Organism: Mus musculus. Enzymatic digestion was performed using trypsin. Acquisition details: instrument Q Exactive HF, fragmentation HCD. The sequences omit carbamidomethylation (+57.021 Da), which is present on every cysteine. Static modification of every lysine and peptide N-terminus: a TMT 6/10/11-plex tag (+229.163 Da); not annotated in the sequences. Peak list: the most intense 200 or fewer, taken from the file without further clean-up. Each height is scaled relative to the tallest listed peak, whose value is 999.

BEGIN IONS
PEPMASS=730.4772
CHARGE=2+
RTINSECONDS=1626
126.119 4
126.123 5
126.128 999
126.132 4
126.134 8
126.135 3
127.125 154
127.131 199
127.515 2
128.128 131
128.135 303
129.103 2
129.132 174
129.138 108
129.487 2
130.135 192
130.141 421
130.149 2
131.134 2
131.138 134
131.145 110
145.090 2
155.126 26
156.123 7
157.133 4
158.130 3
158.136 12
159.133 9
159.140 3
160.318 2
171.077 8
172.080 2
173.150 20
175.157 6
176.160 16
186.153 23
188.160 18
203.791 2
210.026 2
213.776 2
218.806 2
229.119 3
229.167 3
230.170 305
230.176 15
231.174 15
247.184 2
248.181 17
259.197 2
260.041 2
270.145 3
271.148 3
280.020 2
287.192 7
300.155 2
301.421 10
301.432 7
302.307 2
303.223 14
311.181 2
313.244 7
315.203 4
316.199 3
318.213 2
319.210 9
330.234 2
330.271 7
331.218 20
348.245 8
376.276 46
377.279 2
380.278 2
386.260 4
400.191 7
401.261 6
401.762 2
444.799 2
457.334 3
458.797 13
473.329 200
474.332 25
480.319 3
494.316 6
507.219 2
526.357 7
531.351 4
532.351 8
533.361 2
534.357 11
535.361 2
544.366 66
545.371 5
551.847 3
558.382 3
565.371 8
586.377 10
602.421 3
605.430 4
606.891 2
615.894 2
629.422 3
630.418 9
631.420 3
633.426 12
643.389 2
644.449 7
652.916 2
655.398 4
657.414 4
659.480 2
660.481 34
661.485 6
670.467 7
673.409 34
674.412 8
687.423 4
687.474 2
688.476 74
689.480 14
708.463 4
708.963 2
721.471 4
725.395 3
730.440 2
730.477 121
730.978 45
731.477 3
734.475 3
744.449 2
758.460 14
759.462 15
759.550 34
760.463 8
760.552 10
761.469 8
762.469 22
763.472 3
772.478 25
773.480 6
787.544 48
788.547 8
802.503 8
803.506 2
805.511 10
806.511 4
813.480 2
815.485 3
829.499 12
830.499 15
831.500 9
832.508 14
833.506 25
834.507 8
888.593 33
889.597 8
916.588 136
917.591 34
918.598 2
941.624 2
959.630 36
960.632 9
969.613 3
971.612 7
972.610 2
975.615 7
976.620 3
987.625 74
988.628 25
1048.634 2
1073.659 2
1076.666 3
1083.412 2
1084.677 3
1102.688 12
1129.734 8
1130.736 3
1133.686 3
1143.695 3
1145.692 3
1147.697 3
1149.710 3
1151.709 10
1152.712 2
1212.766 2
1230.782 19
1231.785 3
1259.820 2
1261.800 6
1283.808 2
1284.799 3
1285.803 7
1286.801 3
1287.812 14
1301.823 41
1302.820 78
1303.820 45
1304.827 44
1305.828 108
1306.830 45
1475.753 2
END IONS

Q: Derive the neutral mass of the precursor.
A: 1458.940 Da, i.e. (m/z − 1.00728) × 2.

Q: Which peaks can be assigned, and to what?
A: 376.276 y1, 473.329 y2, 544.366 y3, 673.409 y4, 772.478 y5, 1129.734 y6, 565.371 y6^2, 331.218 b1, 688.476 b2, 787.544 b3, 916.588 b4, 458.797 b4^2, 987.625 b5, 494.316 b5^2, 1084.677 b6, 526.357 y3-18, 655.398 y4-18, 670.467 b2-18, 969.613 b5-18, 303.223 a1, 660.481 a2, 759.550 a3, 888.593 a4, 959.630 a5, 721.471 p-18^2, 730.477 p^2, 229.119 internal VE, 300.155 internal VEA, 457.334 internal KV, 586.377 internal KVE, 657.414 internal KVEA, 230.170 intact tag, 126.119 reporter ion, 126.123 reporter ion, 126.128 reporter ion, 126.132 reporter ion, 126.134 reporter ion, 126.135 reporter ion, 127.125 reporter ion, 127.131 reporter ion, 128.128 reporter ion, 128.135 reporter ion, 129.132 reporter ion, 129.138 reporter ion, 130.135 reporter ion, 130.141 reporter ion, 130.149 reporter ion, 131.134 reporter ion, 131.138 reporter ion, 131.145 reporter ion, 231.174 intact tag+i, 377.279 y1+i, 474.332 y2+i, 545.371 y3+i, 661.485 a2+i, 674.412 y4+i, 689.480 b2+i, 730.978 p^2+i, 731.477 p^2+2i, 760.552 a3+i, 773.480 y5+i, 788.547 b3+i, 889.597 a4+i, 917.591 b4+i, 918.598 b4+2i, 960.632 a5+i, 988.628 b5+i, 1130.736 y6+i

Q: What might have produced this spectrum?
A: {"TKVEAPK": "99%"}